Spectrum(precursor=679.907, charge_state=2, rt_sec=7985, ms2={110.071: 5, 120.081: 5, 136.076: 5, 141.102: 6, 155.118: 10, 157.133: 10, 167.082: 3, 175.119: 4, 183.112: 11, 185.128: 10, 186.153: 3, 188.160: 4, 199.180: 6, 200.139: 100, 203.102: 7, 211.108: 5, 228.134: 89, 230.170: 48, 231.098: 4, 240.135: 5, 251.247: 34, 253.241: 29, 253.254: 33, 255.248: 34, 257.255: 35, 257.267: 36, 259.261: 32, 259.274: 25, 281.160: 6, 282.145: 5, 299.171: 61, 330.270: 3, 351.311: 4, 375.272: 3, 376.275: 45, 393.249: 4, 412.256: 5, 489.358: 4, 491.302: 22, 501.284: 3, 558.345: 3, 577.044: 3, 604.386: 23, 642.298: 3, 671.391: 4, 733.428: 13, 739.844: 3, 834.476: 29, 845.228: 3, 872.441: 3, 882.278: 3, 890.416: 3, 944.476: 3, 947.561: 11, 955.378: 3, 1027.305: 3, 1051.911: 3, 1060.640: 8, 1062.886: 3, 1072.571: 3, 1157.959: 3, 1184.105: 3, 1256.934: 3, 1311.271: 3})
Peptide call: NIALITEIDK[TMT6plex] (very strong, 99%)
Molecular formula: C58[13C]4H108N13[15N]O19 | Share of listed intensity explained: 56% | Measured neutral mass: 1357.799 Da
Peak labels: 157.133: internal-IA-CO | 185.128: internal-IA | 200.139: a2 | 203.102: internal-TE-CO | 211.108: b2-NH3 | 228.134: b2 | 230.170: cleaved tag | 231.098: internal-TE | 281.160: b3-H2O | 282.145: b3-NH3 | 299.171: b3 | 376.275: y1 | 412.256: b4 | 491.302: y2 | 604.386: y3 | 671.391: precursor-NH3++ | 733.428: y4 | 834.476: y5 | 947.561: y6 | 1060.640: y7

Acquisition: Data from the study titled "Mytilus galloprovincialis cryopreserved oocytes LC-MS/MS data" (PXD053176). The sample under study is from Mytilus galloprovincialis. The sample: material: oocytes; multiplexed conditions: seawater control, DMSO 1.5 M, ethylene glycol 1.5 M, each cryoprotectant with flash freezing or monitored slow freezing; fraction: 3. Enzyme used for proteolysis: trypsin. These spectra were measured on LTQ Orbitrap Elite.